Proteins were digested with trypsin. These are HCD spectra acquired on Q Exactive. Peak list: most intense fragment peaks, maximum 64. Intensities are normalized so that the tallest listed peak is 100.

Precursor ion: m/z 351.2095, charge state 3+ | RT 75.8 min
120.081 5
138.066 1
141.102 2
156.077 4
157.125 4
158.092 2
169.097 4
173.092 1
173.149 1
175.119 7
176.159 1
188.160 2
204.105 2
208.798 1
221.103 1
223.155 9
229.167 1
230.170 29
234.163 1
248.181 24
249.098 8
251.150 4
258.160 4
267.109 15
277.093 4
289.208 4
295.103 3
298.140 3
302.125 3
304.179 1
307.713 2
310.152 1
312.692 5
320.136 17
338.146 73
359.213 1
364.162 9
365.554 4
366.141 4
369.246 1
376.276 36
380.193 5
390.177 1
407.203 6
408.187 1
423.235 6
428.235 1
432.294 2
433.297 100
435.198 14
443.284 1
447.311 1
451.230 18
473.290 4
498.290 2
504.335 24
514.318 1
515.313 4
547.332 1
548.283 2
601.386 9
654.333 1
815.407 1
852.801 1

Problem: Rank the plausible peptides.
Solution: AEHIPAGK(+229.16)
Estimated confidence: high, 95%

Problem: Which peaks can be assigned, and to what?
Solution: 376.276 y1+, 433.297 y2+, 504.335 y3+, 601.386 y4+, 338.146 b3+, 451.230 b4+, 548.283 b5+, 320.136 b3-H2O+, 173.092 a2+, 310.152 a3+, 423.235 a4+, 141.102 internal-PA-CO, 169.097 internal-PA, 223.155 internal-HI-CO, 249.098 internal-EH-H2O, 251.150 internal-HI, 267.109 internal-EH, 380.193 internal-EHI, 230.170 intact tag